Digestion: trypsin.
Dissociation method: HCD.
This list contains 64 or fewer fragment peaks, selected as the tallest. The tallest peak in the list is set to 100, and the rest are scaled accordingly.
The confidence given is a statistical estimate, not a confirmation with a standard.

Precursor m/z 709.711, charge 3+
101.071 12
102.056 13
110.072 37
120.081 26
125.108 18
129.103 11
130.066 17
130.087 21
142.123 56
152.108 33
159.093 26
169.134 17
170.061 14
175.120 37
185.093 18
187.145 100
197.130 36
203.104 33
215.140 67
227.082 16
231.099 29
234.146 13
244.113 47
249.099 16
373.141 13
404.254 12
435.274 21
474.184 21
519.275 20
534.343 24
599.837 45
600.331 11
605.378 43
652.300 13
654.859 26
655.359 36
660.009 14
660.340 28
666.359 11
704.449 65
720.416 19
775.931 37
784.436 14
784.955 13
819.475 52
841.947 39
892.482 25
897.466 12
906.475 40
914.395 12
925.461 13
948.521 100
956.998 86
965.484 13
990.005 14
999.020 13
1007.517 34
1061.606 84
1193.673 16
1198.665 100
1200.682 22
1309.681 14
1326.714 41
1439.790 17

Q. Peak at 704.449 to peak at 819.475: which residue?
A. Delta = 115.026; match: aspartate (D) (residue mass 115.027).

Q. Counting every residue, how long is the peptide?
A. The peptide has 18 residues.

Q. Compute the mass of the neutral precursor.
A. Result 2126.111 Da; calc: (m/z − 1.00728) × 3.

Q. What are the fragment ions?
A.
y8	948.52
y10	1198.67
a2	187.15
y16^2	957.00
y9	1061.61
b2	215.14
y6	704.45
y7	819.48
y10^2	599.84
y5	605.38
y11	1326.71
y15^2	906.48
y14^2	841.95
y13-17^2	775.93
y1	175.12
immonium H	110.07
y11-17^2	655.36
b2-18	197.13
y17^2	1007.52
TT internal	203.10
TE internal	231.10
y11-18^2	654.86
immonium F	120.08
y4	534.34
TEDQ internal	474.18
y3	435.27
TT-18 internal	185.09
y13^2	784.44
immonium E	102.06
immonium Q	101.07
y15-18^2	897.47

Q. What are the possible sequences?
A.
1) LTTEDQIQHLEDVAVFLR 99%